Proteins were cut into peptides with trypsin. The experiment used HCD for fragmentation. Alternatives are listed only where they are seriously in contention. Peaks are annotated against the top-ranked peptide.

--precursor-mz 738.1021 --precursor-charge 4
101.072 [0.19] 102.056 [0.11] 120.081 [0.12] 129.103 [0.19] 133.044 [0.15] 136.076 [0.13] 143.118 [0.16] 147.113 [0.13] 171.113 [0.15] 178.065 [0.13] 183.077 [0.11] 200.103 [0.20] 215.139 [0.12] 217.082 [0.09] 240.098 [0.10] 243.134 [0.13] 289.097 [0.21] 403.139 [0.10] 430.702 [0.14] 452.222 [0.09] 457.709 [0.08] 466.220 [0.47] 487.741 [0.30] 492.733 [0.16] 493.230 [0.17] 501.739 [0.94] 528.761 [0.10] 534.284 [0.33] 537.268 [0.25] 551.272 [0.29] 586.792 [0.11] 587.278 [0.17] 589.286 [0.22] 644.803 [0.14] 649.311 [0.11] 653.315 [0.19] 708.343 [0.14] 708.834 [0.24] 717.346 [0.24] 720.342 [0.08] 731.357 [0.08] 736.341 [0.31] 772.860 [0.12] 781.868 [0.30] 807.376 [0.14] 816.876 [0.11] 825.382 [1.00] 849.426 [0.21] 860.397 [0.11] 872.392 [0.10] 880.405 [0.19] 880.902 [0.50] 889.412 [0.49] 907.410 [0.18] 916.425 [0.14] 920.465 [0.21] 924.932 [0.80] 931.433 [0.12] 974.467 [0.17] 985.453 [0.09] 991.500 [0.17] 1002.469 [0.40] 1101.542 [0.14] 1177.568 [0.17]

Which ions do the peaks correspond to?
{"y1 +K": 147.113, "y4 +ARC(+57.02)": 534.284, "y5 +D": 649.311, "y6 +S": 736.341, "y7 +L": 849.426, "y8 +A": 920.465, "y9 +A": 991.500, "y11 +GE": 1177.568, "y11(2+)": 589.286, "y12(2+) +Q": 653.315, "y13(2+) +Q": 717.346, "y14(2+) +E": 781.868, "y15(2+) +S": 825.382, "y16(2+) +Q": 889.412, "y17(2+) +A": 924.932, "y18(2+) +V": 974.467, "b2 +C(+57.02)Q": 289.097, "b3 +N": 403.139, "b6 +SKL": 731.357, "b7 +E": 860.397, "b7(2+)": 430.702, "b8 +A": 931.433, "b8(2+)": 466.220, "b9 +A": 1002.469, "b9(2+)": 501.739, "b10 +V": 1101.542, "b10(2+)": 551.272, "b11(2+) +A": 586.792, "y1-H2O": 129.103, "y8-NH3(2+)": 452.222, "y9-NH3(2+)": 487.741, "y12-NH3(2+)": 644.803, "y13-H2O(2+)": 708.343, "y13-NH3(2+)": 708.834, "y14-H2O(2+)": 772.860, "y15-NH3(2+)": 816.876, "y16-H2O(2+)": 880.405, "y16-NH3(2+)": 880.902, "y17-NH3(2+)": 916.425, "b8-NH3(2+)": 457.709, "b9-NH3": 985.453, "b9-H2O(2+)": 492.733, "b9-NH3(2+)": 493.230, "a1": 133.044, "AV-CO internal": 143.118, "AV internal": 171.113, "AQ internal": 200.103, "LE-CO internal": 215.139, "SE internal": 217.082, "LE internal": 243.134, "Imm-Q": 101.072, "Imm-E": 102.056}

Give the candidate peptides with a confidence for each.
C(+57.02)QNSKLEAAVAQSEQQGEAALSDARC(+57.02)K
Confidence in the match: 0.99
Other candidates: none

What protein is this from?
Keratin, type II cuticular Hb3 (KRT83, P78385), residues 346 to 372 (shared; other genes: 3).

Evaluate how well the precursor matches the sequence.
We calculate m/z 738.1002, so the error is +2.6 ppm.

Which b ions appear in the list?
b2, b3, b6, b7, b8, b9, b10 and b11.